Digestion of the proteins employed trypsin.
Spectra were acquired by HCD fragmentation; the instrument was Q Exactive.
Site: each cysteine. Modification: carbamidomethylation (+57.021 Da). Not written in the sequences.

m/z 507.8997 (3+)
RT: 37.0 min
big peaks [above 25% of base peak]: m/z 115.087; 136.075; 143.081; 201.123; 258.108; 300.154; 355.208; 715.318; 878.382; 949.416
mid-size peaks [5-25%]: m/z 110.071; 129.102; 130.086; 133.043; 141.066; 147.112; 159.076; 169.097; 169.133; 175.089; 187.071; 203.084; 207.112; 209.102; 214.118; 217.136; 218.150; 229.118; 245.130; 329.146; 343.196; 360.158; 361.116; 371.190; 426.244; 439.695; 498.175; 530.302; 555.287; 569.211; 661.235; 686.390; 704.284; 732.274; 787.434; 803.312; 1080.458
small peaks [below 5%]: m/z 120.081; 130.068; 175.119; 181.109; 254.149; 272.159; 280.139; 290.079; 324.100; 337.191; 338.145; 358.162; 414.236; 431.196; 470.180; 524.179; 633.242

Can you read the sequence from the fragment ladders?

The precursor's neutral mass is 1520.677 Da, given m/z 507.8997 and charge 3+.

From a start of water plus a proton (19.018), the y ions read from the C-terminal end:
y1 147.112: +128.094 = K
y2 218.150: +71.038 = A
y3 355.208: +137.058 = H
y4 426.244: +71.036 = A
y5 555.287: +129.043 = E
y6 715.318: +160.031 = C(+57.02)
y7 878.382: +163.064 = Y
y8 949.416: +71.034 = A
y9 1080.458: +131.042 = M
From the final y ion to the whole peptide (MH+): 441.23 = residues not identified by this step

The b series goes from the N-terminus, and its starting value is a proton (1.007):
b2 143.081: +142.074 = maybe A + A
b3 214.118: +71.037 = A
b4 329.146: +115.028 = D

The complement of y 1080.458 lies 113.09 from b 329.146: L/I

Putting the steps together: [gap 142.074]ADLMAYCEAHAK. This is not a full sequence. Each L may be isoleucine.

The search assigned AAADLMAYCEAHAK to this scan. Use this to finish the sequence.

Gap 142.074 -> AA (142.074)
Its calculated mass is 1520.675 Da, and the precursor gives 1520.677.

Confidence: very high
Fragment ions: y1 147.112, y2 218.150, y3 355.208, y4 426.244, y5 555.287, y6 715.318, y6 2+ 358.162, y7 878.382, y7 2+ 439.695, y8 949.416, y9 1080.458, b2 143.081, b3 214.118, b4 329.146, y1-H2O 129.102, y1-NH3 130.086, y2-NH3 201.123, a2 115.087, internal AD-CO 159.076, internal MA-CO 175.089, internal AH-CO 181.109, internal AD 187.071, internal MA 203.084, internal AH 209.102, internal LM-CO 217.136, internal DL 229.118, internal LM 245.130, internal AAD 258.108, internal AHA 280.139, internal CE 290.079, internal ADL 300.154, internal YC 324.100, internal EAH 338.145, internal DLM 360.158, internal CEA 361.116, internal AADL 371.190, internal ADLM 431.196, internal CEAH 498.175, internal AYCE 524.179, imm H 110.071, imm C(cam) 133.043, imm Y 136.075